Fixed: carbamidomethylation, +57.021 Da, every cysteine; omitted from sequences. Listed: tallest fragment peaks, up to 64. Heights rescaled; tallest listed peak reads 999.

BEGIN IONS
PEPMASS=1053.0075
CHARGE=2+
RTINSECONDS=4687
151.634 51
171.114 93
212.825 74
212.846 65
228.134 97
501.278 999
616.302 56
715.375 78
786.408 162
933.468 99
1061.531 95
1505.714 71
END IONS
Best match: AVGVDTGGCNIQFAVDPATGR - probable
PTMs: only the fixed ones; Molecular formula: C88H141N27O31S; Calculated monoisotopic mass: 2104.0008 Da; Precursor mass error: -0.1 ppm; Intensity explained: 90%; Bonds covered: 9 of 20; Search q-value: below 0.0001; Measured neutral mass: 2104.000 Da
What each peak is: 501.278 y5, 616.302 y6, 715.375 y7, 786.408 y8, 933.468 y9, 1061.531 y10, 1505.714 y14, 171.114 b2, 228.134 b3

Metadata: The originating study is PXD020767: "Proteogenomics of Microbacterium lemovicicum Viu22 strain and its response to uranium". Taxonomy: Microbacterium sp. LEw-1055. Sample conditions: strain: Viu22. Protease for the digest: trypsin. The instrument in this experiment was Q Exactive HF.